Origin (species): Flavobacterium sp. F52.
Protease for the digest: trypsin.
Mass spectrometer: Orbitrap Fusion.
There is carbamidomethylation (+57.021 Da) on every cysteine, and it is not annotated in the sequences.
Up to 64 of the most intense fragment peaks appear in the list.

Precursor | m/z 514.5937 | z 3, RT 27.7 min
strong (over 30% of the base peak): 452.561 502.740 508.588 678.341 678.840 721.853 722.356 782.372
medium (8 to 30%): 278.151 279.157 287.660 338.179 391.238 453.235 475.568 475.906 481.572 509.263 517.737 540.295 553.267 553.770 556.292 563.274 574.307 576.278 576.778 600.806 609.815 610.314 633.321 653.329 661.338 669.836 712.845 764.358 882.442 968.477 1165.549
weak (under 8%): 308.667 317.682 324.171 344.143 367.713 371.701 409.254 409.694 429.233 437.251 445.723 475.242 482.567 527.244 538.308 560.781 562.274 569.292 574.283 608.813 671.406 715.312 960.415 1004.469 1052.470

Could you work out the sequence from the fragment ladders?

Taking the precursor at m/z 514.5937 with its charge of 3+, we get a neutral mass of 1540.759 Da.

Here is the y series, read from the C-terminus and starting from water plus a proton (19.018):
y2 278.151: +259.133 = a gap that could be K + M
y3 391.238: +113.087 = L/I
y4 538.308: +147.070 = F
y5 653.329: +115.021 = D
y6 782.372: +129.043 = E
y8 968.477: +186.105 = a gap that could be S + V
The whole peptide (MH+) lies 573.29 above the last y ion, matching an unread stretch

From the N-terminus, the b series, with one proton (1.007) as its origin:
b 324.171: +323.164 = an unread stretch
b 437.251: +113.080 = L/I
b 574.307: +137.056 = H
b 661.338: +87.031 = S
b 1004.469: +343.131 = an unread stretch

Joining the ladders at b 661.338 and y 782.372: 99.06 = V

These steps get as far as <323.164>LHSVEDFL<259.133>, leaving the gaps open. Leu and Ile weigh the same, so both are written L.

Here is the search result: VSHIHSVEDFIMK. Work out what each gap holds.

Gap 323.164 -> VSH (323.159)
Gap 259.133 -> MK (259.135)
The peptide's calculated mass is 1540.771 Da.

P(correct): 99%
Peak annotations: 722.356 y12++ 13C | 721.853 y12++ | 782.372 y6 | 678.840 y11++ 13C | 508.588 precursor-H2O+++ | 452.561 y11+++ | 502.740 b9++ | 678.341 y11++ | 653.329 y5 | 661.338 b6 | 553.770 y9++ 13C | 481.572 y12+++ | 287.660 b5++ | 338.179 int. SHI | 600.806 y10-H2O++ | 576.278 b10++ | 712.845 y12-H2O++ | 574.307 b5 | 968.477 y8 | 553.267 y9++ | 278.151 y2 | 669.836 y11-NH3++ | 556.292 b5-H2O | 609.815 y10++ | 764.358 y6-H2O | 391.238 y3 | 1004.469 b9 | 475.242 int. SHIH | 344.143 int. VED | 409.254 a4 | 437.251 b4 | 324.171 b3 | 371.701 b7-H2O++ | 538.308 y4